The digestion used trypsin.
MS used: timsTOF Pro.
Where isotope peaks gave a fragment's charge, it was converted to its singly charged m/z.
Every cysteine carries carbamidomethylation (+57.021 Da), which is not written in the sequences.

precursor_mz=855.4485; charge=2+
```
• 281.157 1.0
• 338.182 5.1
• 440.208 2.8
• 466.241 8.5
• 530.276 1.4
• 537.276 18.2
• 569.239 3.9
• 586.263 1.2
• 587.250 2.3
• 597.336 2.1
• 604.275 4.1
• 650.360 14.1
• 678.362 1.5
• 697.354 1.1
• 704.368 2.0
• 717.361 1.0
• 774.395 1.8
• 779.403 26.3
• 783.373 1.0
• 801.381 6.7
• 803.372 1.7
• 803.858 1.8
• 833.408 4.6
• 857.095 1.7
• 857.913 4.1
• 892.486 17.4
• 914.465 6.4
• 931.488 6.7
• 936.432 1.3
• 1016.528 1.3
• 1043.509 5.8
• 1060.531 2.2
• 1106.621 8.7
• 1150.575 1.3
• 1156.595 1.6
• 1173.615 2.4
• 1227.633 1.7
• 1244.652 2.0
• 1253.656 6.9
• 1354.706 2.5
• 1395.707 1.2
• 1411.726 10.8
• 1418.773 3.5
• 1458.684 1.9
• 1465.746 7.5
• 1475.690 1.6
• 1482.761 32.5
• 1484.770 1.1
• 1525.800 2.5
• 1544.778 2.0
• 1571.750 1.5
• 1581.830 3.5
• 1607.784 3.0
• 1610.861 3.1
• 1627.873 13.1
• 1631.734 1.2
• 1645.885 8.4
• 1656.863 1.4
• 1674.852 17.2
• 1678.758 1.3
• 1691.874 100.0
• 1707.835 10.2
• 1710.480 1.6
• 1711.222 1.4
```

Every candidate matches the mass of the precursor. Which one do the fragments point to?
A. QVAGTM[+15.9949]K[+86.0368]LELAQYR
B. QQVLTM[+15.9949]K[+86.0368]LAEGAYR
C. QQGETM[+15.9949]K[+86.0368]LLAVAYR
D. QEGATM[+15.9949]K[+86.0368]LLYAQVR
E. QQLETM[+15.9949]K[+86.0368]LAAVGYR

Candidate A, QVAGTM[+15.9949]K[+86.0368]LELAQYR.

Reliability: probable, 90%
Assignments:
- 338.182: y2
- 466.241: y3
- 537.276: y4
- 650.360: y5
- 779.403: y6
- 892.486: y7
- 1106.621: y8
- 1253.656: y9
- 1354.706: y10
- 1411.726: y11
- 1482.761: y12
- 1581.830: y13
- 604.275: b6
- 931.488: b8
- 1060.531: b9
- 1173.615: b10
- 1244.652: b11
- 697.354: y11-H2O++
- 281.157: b3-H2O
- 440.208: b5-NH3
- 586.263: b6-H2O
- 587.250: b6-NH3
- 801.381: b7-NH3
- 914.465: b8-NH3
- 1043.509: b9-NH3
- 1156.595: b10-NH3
- 1227.633: b11-NH3